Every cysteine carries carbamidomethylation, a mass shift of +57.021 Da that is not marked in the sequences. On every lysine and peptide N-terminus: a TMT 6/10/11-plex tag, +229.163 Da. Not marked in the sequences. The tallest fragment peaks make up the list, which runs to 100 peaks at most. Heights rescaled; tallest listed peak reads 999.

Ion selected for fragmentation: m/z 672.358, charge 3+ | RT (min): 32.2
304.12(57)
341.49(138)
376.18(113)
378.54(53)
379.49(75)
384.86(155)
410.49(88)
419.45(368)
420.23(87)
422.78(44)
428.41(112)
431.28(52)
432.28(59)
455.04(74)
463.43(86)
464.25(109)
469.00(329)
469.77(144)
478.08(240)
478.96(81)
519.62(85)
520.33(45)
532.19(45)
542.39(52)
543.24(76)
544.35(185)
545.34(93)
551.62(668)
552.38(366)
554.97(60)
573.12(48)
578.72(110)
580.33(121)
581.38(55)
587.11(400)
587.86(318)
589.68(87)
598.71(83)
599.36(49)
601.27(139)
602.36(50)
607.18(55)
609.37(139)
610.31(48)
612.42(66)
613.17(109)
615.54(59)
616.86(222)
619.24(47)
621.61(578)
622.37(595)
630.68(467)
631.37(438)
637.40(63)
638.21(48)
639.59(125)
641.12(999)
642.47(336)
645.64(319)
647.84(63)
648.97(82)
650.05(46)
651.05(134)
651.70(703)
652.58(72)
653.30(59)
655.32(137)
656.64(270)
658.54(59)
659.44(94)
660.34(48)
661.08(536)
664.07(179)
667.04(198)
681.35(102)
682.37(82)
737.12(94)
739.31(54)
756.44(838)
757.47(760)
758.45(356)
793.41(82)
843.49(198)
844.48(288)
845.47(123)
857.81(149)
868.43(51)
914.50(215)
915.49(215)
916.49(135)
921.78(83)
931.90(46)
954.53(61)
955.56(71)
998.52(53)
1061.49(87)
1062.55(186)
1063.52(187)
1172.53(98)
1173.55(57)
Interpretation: SNIHSSVM(+15.99)ASPGGLSAVR
P(correct): 99%
Other possibilities: none close
Modified residues: oxidation on M8; Formula: C81[13C]4H144N25[15N]O28S; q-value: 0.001; Neutral mass: 2014.052 Da; Order taken from the database: S1-N2, G12-L14, S15-R18
Annotation:
y4 432.28
y7 659.44
y8 756.44
y9 843.49
y10 914.50
y11 1061.49
b2 431.28
b3 544.35
b4 681.35
b4^2 341.49
b5^2 384.86
b6^2 428.41
b7 954.53
b7^2 478.08
b8^2 551.62
b9 1172.53
b9^2 587.11
b10^2 630.68
y7 13C 660.34
b9 13C 1173.55

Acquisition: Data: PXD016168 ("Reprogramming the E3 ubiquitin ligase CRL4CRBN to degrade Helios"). Species of origin: Homo sapiens. Recorded for this sample: run type: fraction series; strain: Jurkat; material: cells; health: T-cell acute lymphoblastic leukemia cell line; time: 4 hours; tmt channels: vehicle (DMSO) x3, ALV1 1 µM, ALV2 1 µM; fraction: 4. The proteins had been digested by trypsin. Peptides were fragmented with CID and the spectra were recorded on Orbitrap Fusion Lumos. The fragment scans are low resolution (about ±0.5 m/z).